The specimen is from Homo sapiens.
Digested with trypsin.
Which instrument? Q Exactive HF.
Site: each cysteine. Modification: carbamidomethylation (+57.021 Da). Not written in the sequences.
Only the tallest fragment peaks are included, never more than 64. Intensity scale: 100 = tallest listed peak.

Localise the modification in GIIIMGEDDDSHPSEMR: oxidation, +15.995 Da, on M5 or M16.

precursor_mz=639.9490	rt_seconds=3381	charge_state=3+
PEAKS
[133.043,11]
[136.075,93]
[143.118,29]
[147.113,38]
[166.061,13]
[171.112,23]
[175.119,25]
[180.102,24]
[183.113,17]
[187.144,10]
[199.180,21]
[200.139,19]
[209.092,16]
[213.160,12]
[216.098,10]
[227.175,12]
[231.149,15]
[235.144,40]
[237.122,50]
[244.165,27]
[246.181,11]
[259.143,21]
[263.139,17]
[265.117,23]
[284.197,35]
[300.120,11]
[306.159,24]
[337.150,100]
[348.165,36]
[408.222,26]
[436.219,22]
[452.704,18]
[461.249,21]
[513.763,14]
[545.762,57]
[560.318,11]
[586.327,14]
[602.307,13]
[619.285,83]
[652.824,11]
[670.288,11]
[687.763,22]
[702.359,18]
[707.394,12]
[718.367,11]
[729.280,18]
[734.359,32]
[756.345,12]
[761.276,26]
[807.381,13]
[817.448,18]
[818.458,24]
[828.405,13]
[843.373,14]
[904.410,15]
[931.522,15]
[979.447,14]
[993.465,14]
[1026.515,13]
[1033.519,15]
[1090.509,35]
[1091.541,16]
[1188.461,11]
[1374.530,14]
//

Evidence: y2 at 306.159, y5 at 619.285 and y12++ at 687.763. Fits M5. Does not fit M16. M5 is the site: GIIIM[Oxidation]GEDDDSHPSEMR.

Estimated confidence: 99%
Fragment assignments: 143.118: a2, 171.112: b2, 175.119: y1, 284.197: b3, 306.159: y2, 619.285: y5, 687.763: y12++, 729.280: y13-CH4SO++, 756.345: y6, 761.276: y13++, 843.373: y7, 1188.461: y10, 1374.530: y12